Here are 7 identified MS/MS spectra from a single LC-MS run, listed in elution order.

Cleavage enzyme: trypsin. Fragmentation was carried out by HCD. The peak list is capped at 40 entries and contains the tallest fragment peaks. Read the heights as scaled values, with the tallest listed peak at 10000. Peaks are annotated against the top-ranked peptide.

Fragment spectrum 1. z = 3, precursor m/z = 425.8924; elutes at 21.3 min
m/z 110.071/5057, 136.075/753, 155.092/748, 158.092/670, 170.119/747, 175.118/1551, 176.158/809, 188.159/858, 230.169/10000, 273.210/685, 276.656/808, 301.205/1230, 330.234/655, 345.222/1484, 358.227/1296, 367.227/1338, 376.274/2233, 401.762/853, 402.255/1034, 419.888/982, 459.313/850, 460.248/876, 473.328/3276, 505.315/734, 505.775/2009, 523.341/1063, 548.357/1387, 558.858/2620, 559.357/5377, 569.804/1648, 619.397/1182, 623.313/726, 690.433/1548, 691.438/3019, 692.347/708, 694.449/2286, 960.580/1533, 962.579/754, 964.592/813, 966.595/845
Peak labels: y1 +R (175.118), y3 +VA (345.222), y4 +D (460.248), y5 +Y (623.313), b1 +[TMT6plex]-H (367.227), b3^2 +QG (276.656), y1-NH3 (158.092), precursor-H2O^3 (419.888), imm(H) (110.071), imm(Y) (136.075), intact tag (230.169)
Candidate sequences:
  [TMT6plex]-HQGTYDVAR (fairly high)
Modified residues: a TMT 6/10/11-plex tag on the N-terminus; Formula: C52[13C]4H87N16[15N]O17; Monoisotopic mass: 1274.6570 Da; Neutral mass: 1274.655 Da

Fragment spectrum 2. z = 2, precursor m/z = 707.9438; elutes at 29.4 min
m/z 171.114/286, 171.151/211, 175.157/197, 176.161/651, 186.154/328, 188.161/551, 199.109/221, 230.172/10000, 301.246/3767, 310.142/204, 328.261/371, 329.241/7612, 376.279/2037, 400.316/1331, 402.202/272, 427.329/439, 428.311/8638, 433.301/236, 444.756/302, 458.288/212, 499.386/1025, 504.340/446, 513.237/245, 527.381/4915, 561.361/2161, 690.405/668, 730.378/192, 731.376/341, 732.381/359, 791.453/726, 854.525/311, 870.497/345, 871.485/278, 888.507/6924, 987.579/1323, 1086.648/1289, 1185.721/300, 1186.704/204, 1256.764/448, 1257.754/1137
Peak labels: y1 +K[TMT6plex] (376.279), y2 +Q (504.340), y3 +G (561.361), y4 +E (690.405), y5 +T (791.453), y6 +P (888.507), y6^2 (444.756), y7 +V (987.579), y8 +V (1086.648), b1 +[TMT6plex]-V (329.241), b2 +V (428.311), b3 +V (527.381), b6 +PTE (854.525), y6-H2O (870.497), y6-NH3 (871.485), a1 (301.246), a2 (400.316), a3 (499.386), int(PT-CO) (171.114), int(PT) (199.109), int(PTEGQ) (513.237), intact tag (230.172)
Candidate sequences:
  [TMT6plex]-VVVPTEGQK[TMT6plex] (high)
Modified residues: a TMT 6/10/11-plex tag on the N-terminus and a TMT 6/10/11-plex tag on K9; Formula: C58[13C]8H113N13[15N]2O18; Monoisotopic mass: 1413.8597 Da; Neutral mass: 1413.873 Da

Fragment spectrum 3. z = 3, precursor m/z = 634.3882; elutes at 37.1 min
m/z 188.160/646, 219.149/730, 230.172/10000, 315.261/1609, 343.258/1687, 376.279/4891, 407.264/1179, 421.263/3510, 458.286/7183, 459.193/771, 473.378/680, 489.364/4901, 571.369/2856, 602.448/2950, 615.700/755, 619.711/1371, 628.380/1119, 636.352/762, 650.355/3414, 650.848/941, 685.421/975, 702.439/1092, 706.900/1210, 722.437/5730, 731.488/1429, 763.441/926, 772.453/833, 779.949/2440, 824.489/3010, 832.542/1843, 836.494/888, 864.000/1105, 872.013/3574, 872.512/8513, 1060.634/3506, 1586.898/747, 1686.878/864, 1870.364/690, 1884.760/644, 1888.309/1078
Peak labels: y1 +K[TMT6plex] (376.279), y2 +L (489.364), y3 +I (602.448), y4 +E (731.488), y5 +T (832.542), y7 +PM (1060.634), y10^2 +LNR (722.437), y11^2 +D (779.949), b1 +[TMT6plex]-I (343.258), b2 +D (458.286), b3 +L (571.369), b4 +N (685.421), b5^2 +R (421.263), b9^2 (650.355), b10^2 +I (706.900), b11^2 +L (763.441), b5-NH3 (824.489), a1 (315.261), precursor-H2O^3 (628.380), int(PMTE) (459.193), intact tag (230.172)
Candidate sequences:
  [TMT6plex]-IDLNRPMTEILK[TMT6plex] (high)
Modified residues: a TMT 6/10/11-plex tag on the N-terminus and a TMT 6/10/11-plex tag on K12; Formula: C79[13C]8H151N19[15N]2O23S; Monoisotopic mass: 1900.1221 Da; Neutral mass: 1900.143 Da

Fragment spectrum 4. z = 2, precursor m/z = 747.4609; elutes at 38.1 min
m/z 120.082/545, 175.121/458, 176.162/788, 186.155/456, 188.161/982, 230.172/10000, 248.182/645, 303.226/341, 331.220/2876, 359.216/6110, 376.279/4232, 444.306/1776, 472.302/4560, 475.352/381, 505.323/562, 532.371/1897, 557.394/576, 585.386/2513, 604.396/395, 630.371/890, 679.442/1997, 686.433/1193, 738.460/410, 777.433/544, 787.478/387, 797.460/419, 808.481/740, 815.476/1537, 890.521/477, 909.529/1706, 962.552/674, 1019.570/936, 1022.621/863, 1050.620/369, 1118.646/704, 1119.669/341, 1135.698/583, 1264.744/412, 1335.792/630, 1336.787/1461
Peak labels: y1 +K[TMT6plex] (376.279), y2 +V (475.352), y3 +G (532.371), y4 +F (679.442), y5 +E (808.481), y6 +T (909.529), y7 +I (1022.621), y8 +L (1135.698), b1 +[TMT6plex]-E (359.216), b2 +L (472.302), b3 +I (585.386), b4 +T (686.433), b5 +E (815.476), b6 +F (962.552), b7 +G (1019.570), b8 +V (1118.646), b5-H2O (797.460), a1 (331.220), a2 (444.306), a3 (557.394), precursor-H2O^2 (738.460), imm(F) (120.082), intact tag (230.172)
Candidate sequences:
  [TMT6plex]-ELITEFGVK[TMT6plex] (high)
Modified residues: a TMT 6/10/11-plex tag on the N-terminus and a TMT 6/10/11-plex tag on K9; Formula: C64[13C]8H118N12[15N]2O19; Monoisotopic mass: 1492.8907 Da; Neutral mass: 1492.907 Da

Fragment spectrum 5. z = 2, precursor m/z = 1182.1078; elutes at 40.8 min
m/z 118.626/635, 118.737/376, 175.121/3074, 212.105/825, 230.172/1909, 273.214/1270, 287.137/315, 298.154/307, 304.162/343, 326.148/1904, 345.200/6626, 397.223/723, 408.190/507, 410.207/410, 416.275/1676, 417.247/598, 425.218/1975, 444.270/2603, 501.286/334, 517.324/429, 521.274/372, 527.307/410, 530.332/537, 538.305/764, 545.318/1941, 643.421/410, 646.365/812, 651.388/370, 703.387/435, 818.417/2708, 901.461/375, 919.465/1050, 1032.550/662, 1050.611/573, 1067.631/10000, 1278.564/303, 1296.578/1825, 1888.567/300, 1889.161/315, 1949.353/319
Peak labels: y1 +R (175.121), y2 +E (304.162), y3 +L (417.247), y4 +I (530.332), y5 +I (643.421), y9 (1067.631), b1 +[+229.1629]-D (345.200), b2 +V (444.270), b3 +T (545.318), b4 +T (646.365), b5 +G (703.387), b6 +D (818.417), b7 +T (919.465), b8 +L (1032.550), b10 +C[+45.9877]D (1296.578), y2-NH3 (287.137), y9-NH3 (1050.611), b3-H2O (527.307), b7-H2O (901.461), b10-H2O (1278.564), a2 (416.275), a3 (517.324), int(PN) (212.105), int(PNN) (326.148), int(PNNV) (425.218), int(PNNVI) (538.305), int(PNNVII) (651.388), intact tag (230.172)
Candidate sequences:
  [+229.1629]-DVTTGDTLC[+45.9877]DPNNVIILER (fairly high)
Neutral mass: 2362.201 Da

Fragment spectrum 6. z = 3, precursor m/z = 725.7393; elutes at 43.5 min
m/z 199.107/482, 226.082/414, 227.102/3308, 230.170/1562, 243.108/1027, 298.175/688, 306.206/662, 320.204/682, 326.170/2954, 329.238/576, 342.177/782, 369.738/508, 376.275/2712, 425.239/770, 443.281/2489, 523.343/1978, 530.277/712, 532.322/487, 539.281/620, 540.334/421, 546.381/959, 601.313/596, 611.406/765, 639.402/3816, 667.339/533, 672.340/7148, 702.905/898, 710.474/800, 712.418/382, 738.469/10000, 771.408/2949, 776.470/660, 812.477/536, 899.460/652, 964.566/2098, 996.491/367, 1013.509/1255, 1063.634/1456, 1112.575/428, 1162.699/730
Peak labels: y1 +K[+229.1629] (376.275), y2 +F (523.343), y3 +C[+45.9877] (672.340), y4 +V (771.408), y5 +Q (899.460), y6 +N (1013.509), y7 +V (1112.575), b1 +[+229.1629]-V (329.238), b2 +N (443.281), b3 +P (540.334), b4 +V (639.402), b5 +V (738.469), b7 +PE (964.566), b8 +V (1063.634), b9 +V (1162.699), y6-NH3 (996.491), a4 (611.406), a5 (710.474), int(PE-CO) (199.107), int(PE) (227.102), int(NQ) (243.108), int(VPE) (326.170), int(VNQ) (342.177), int(VVPE) (425.239), int(PEVVN) (539.281), int(PEVVNQ) (667.339), intact tag (230.170)
Candidate sequences:
  [+229.1629]-VNPVVPEVVNQVC[+45.9877]FK[+229.1629] (fairly high)
Neutral mass: 2174.196 Da

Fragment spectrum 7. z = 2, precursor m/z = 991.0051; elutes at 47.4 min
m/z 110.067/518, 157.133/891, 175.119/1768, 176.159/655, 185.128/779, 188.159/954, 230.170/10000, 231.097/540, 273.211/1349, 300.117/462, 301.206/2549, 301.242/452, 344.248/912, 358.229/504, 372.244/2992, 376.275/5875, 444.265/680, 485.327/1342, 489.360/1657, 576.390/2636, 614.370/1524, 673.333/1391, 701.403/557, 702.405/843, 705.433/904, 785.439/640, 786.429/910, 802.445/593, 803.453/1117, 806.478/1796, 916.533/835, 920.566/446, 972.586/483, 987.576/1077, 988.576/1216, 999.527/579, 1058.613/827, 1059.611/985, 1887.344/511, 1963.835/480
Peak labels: y1 +R (175.119), b2 +[TMT6plex]-VD (444.265), b4 +ND (673.333), b5 +L (786.429), b7 +VN (999.527), a1 (301.242), intact tag (230.170)
Candidate sequences:
  [TMT6plex]-VDNDLVNMLETFADR (fairly high)
Modified residues: a TMT 6/10/11-plex tag on the N-terminus; Formula: C82[13C]4H138N21[15N]O29S; Monoisotopic mass: 1979.9825 Da; Neutral mass: 1979.996 Da